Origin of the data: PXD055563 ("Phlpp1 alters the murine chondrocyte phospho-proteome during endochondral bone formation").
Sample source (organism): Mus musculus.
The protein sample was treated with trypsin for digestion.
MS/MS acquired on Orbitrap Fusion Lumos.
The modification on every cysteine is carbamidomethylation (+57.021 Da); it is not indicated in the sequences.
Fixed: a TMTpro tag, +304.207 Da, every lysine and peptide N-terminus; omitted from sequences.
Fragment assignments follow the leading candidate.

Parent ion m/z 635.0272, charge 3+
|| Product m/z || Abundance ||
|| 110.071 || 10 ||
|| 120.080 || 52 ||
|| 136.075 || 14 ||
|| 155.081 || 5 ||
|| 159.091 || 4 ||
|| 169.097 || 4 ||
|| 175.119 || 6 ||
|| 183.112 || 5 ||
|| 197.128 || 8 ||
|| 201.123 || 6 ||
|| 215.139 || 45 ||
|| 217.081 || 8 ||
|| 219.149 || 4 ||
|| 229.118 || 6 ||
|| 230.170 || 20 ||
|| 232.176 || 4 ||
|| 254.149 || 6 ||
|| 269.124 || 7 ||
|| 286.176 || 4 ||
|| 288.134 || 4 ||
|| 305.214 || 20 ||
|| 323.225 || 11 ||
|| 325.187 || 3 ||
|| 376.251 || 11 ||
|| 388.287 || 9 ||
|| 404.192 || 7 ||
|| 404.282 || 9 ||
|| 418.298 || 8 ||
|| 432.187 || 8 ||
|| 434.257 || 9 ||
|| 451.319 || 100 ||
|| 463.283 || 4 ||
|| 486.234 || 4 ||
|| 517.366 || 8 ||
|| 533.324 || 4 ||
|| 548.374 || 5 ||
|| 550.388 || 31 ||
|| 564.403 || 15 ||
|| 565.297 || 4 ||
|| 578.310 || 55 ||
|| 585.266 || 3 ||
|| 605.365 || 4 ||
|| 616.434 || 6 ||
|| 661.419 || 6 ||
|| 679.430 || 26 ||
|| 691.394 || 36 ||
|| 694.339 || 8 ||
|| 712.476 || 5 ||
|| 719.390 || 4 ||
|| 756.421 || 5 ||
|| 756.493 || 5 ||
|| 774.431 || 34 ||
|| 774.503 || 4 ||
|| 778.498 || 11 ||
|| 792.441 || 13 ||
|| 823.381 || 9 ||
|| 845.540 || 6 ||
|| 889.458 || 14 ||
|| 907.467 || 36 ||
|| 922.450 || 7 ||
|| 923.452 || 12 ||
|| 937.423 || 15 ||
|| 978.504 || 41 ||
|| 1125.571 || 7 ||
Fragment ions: {"F immonium": 120.080, "LT-H2O internal": 197.128, "DL-CO internal": 201.123, "LT internal": 215.139, "TD internal": 217.081, "DL internal": 229.118, "intact tag": 305.214, "b1": 376.251, "y1": 451.319, "b2": 463.283, "y2": 550.388, "b3": 578.310, "y3-H2O": 661.419, "y3": 679.430, "b4": 691.394, "b5-H2O": 774.431, "y4": 778.498, "b5": 792.441, "b6-H2O": 889.458, "b6": 907.467, "b7": 978.504, "b8": 1125.571}
Leading candidate: ASDLTDAFVEVK
Probability: 0.99
Modifications: only the fixed ones
Elemental formula: C73[13C]14H141N15[15N]4O27
Monoisotopic mass: 1902.0595 Da
Backbone bonds with an ion: 11 of 11
Protein match: C2 domain-containing protein 5 (C2cd5, Q7TPS5)
Residues: 21-32
Precursor neutral mass: 1902.060 Da